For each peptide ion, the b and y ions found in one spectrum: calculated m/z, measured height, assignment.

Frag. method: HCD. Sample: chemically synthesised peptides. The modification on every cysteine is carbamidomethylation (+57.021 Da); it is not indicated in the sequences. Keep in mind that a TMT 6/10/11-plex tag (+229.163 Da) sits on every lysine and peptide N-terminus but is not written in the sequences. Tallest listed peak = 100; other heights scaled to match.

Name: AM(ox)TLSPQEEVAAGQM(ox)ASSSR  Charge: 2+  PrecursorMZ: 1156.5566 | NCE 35
175.119   35.3 (y(1)), 262.151   17.7 (y(2))
301.207   82.4 (b(1)), 349.183   23.5 (y(3))
436.215   23.5 (y(4)), 448.243   35.3 (b(2))
507.252   29.4 (y(5)), 549.290   41.2 (b(3))
662.374   76.5 (b(4)), 749.406   100.0 (b(5))
782.346   5.9 (y(7)), 839.368   11.8 (y(8))
910.405   5.9 (y(9)), 974.518   11.8 (b(7))
981.442   17.7 (y(10)), 1080.510   17.7 (y(11))
1103.560   17.7 (b(8)), 1209.553   11.8 (y(12))
1232.603   29.4 (b(9)), 1331.671   17.7 (b(10))
1402.708   29.4 (b(11)), 1473.746   11.8 (b(12))
1563.707   52.9 (y(15)), 1650.739   23.5 (y(16))
1763.823   11.8 (y(17))

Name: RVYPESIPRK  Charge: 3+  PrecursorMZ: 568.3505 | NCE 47
193.639   6.5 (b(1)++), 315.218   16.1 (y(3)++)
324.705   6.5 (b(3)++), 373.232   7.5 (b(4)++)
376.276   100.0 (y(1)), 386.271   32.3 (b(1))
415.276   29.0 (y(5)++), 437.753   38.7 (b(5)++)
479.798   5.4 (y(6)++), 481.269   22.6 (b(6)++)
528.324   16.1 (y(7)++), 537.811   5.4 (b(7)++)
609.856   14.0 (y(8)++), 629.430   10.8 (y(3))
648.403   11.8 (b(3)), 874.498   23.7 (b(5))
961.530   25.8 (b(6)), 1055.641   15.1 (y(7))
1074.615   5.4 (b(7))

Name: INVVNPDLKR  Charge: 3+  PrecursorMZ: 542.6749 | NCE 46
175.119   48.0 (y(1)), 266.692   2.0 (y(2)++)
323.234   37.0 (y(3)++), 343.254   31.0 (b(1))
457.297   100.0 (b(2)), 486.295   3.0 (y(6)++)
532.377   3.0 (y(2)), 535.830   3.0 (y(7)++)
556.366   64.0 (b(3)), 642.385   6.0 (y(9)++)
645.461   17.0 (y(3)), 655.434   23.0 (b(4))
760.488   3.0 (y(4)), 769.477   15.0 (b(5))
857.541   16.0 (y(5)), 971.584   10.0 (y(6))
981.557   7.0 (b(7)), 1070.652   9.0 (y(7))
1169.720   3.0 (y(8)), 1283.763   3.0 (y(9))

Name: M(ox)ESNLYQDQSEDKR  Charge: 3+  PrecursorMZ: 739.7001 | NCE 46
175.119   83.1 (y(1)), 266.692   100.0 (y(2)++)
324.206   11.9 (y(3)++), 377.206   8.5 (b(1))
388.727   5.1 (y(4)++), 432.243   6.8 (y(5)++)
496.272   37.3 (y(6)++), 506.248   10.2 (b(2))
532.377   71.2 (y(2)), 553.786   5.1 (y(7)++)
593.280   5.1 (b(3)), 647.404   11.9 (y(3))
699.347   8.5 (y(9)++), 707.323   33.9 (b(4))
776.446   8.5 (y(4)), 812.910   3.4 (y(11)++)
820.407   16.9 (b(5)), 863.478   18.6 (y(5))
991.537   16.9 (y(6)), 1106.564   15.3 (y(7))
1234.623   10.2 (y(8)), 1397.686   8.5 (y(9))

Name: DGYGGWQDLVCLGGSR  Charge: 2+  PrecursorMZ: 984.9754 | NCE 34
175.119   37.5 (y(1)), 345.197   62.5 (b(1))
376.194   12.5 (y(4)), 402.219   12.5 (b(2))
489.278   25.0 (y(5)), 565.282   37.5 (b(3))
622.303   25.0 (b(4)), 649.309   25.0 (y(6))
679.325   25.0 (b(5)), 748.377   25.0 (y(7))
861.461   100.0 (y(8)), 865.404   25.0 (b(6))
976.488   100.0 (y(9)), 993.463   12.5 (b(7))
1108.490   75.0 (b(8)), 1221.574   25.0 (b(9))
1320.642   25.0 (b(10)), 1347.647   25.0 (y(12))
1404.669   25.0 (y(13)), 1624.754   37.5 (y(15))

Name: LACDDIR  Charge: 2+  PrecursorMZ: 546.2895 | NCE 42
175.119   30.0 (y(1)), 288.203   100.0 (y(2))
343.254   13.0 (b(1)), 403.230   6.0 (y(3))
414.291   9.0 (b(2)), 574.322   3.0 (b(3))
689.349   8.0 (b(4)), 749.325   2.0 (y(6))
804.376   20.0 (b(5))